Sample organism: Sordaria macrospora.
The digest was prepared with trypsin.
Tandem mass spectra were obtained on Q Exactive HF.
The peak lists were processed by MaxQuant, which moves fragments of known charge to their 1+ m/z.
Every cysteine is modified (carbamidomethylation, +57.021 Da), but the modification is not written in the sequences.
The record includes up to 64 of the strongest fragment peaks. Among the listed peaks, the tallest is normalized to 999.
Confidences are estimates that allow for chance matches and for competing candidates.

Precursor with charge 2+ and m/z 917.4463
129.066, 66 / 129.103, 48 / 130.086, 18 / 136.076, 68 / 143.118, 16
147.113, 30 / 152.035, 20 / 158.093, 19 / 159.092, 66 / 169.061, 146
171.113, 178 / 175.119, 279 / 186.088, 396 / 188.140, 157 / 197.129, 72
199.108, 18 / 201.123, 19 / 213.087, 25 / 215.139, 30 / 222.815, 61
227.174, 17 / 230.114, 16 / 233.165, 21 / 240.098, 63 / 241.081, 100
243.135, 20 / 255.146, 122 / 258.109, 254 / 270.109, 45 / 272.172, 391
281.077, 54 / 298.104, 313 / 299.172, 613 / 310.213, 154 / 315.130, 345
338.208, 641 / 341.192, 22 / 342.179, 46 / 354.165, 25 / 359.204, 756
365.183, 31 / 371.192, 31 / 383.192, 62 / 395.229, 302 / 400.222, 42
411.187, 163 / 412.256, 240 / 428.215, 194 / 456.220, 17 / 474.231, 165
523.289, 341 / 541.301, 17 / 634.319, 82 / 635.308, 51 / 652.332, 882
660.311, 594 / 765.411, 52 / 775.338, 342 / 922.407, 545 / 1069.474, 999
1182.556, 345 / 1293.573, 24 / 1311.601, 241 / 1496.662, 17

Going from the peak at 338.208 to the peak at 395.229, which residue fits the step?
Delta = 57.021; match: glycine (G) (residue mass 57.021).

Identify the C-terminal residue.
Arginine, written R.

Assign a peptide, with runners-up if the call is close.
[Gln->pyro-Glu]-QLLGQEIFFDWDSPR
Match confidence: 99%

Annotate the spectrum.
y1 (175.119), y2 (272.172), y3 (359.204), y4 (474.231), y5 (660.311), y6 (775.338), y7 (922.407), y8 (1069.474), y9 (1182.556), y10 (1311.601), b3 (338.208), b4 (395.229), b5 (523.289), b6 (652.332), b7 (765.411), y1-NH3 (158.093), y2-NH3 (255.146), y3-H2O (341.192), y3-NH3 (342.179), y4-H2O (456.220), b6-H2O (634.319), b6-NH3 (635.308), a2 (197.129), a3 (310.213), LG-CO internal (143.118), LG internal (171.113), GQ internal (186.088), EI-CO internal (215.139), LL internal (227.174), QE-CO internal (230.114), QE-H2O internal (240.098), EI internal (243.135), QE internal (258.109), LGQ internal (299.172), GQE internal (315.130), QEI internal (371.192), LLGQ internal (412.256), LGQE internal (428.215), imm W (159.092)

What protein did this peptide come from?
Isocitrate lyase (SMACR_04370, A0A8S8ZJP5), residues 360 to 374.